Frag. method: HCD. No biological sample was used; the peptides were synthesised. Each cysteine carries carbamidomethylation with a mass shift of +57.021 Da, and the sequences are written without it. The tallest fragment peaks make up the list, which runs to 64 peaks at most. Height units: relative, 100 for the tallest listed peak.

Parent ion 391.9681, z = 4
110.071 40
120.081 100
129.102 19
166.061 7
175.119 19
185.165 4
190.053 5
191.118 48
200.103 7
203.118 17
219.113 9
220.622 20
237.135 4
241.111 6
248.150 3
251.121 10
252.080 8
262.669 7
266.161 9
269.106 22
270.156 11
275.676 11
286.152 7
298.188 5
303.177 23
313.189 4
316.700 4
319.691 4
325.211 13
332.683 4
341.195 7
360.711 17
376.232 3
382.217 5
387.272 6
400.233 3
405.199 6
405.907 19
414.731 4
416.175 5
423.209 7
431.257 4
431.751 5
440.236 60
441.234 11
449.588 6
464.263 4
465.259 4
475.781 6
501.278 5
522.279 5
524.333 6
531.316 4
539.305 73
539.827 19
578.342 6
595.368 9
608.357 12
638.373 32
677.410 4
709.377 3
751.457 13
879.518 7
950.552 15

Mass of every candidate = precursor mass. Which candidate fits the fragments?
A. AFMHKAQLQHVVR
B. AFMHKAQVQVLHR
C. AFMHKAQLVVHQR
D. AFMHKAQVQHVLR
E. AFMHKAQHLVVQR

The answer is C, AFMHKAQLVVHQR. Matched b and y ions by option: 13 for A, 13 for B, 18 for C, 14 for D and 12 for E.

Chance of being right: 99%
Peak identities: 110.071 imm(H) | 120.081 imm(F) | 175.119 y1 | 191.118 a2 | 200.103 AQ internal | 219.113 b2 | 220.622 y3^2 | 237.135 VH internal | 241.111 MH-CO internal | 266.161 HK internal | 269.106 MH internal | 270.156 y4^2 | 286.152 y2-NH3 | 303.177 y2 | 313.189 AQL internal | 319.691 y5^2 | 376.232 y6^2 | 405.907 y10^3 | 416.175 FMH internal | 423.209 y3-NH3 | 431.751 y7-NH3^2 | 440.236 y3 | 449.588 y11^3 | 464.263 VVHQ internal | 465.259 HKAQ internal | 475.781 y8^2 | 522.279 y4-NH3 | 531.316 y9-NH3^2 | 539.305 y4 | 539.827 y9^2 | 608.357 y10^2 | 638.373 y5 | 751.457 y6 | 879.518 y7 | 950.552 y8